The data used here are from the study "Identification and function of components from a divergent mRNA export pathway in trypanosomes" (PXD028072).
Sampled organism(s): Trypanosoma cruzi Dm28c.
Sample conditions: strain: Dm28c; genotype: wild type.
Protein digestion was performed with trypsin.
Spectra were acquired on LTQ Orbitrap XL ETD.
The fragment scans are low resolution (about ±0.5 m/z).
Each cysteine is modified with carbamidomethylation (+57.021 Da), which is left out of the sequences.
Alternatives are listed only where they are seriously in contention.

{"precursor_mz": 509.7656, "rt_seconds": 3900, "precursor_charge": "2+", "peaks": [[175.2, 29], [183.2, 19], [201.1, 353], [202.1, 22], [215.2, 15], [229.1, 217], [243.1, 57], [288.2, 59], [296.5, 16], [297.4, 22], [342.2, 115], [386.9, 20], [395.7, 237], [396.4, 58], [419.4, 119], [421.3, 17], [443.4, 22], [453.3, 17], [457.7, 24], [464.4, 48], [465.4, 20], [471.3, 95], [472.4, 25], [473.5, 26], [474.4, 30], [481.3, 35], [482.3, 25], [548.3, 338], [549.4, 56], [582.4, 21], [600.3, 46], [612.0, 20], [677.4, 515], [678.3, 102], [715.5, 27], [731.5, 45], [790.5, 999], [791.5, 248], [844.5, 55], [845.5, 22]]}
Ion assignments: y1 (175.2); a2 (201.1); b2 (229.1); y2 (288.2); b3 (342.2); y6++ (395.7); y3 (419.4); b4-H2O (453.3); b4 (471.3); b4 isotope (472.4); y4 (548.3); y4 isotope (549.4); b5-H2O (582.4); b5 (600.3); y5 (677.4); y5 isotope (678.3); b6 (731.5); y6 (790.5); y6 isotope (791.5); b7 (844.5); b7 isotope (845.5)
Best candidate: DILEEMLR
Match confidence: 99%
Modifications: none | Calculated mass: 1017.5165 Da | Error: +0.2 ppm | Cleavages seen: 6 of 7 | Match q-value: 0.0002 | Taxon: Trypanosoma cruzi | Precursor neutral mass: 1017.517 Da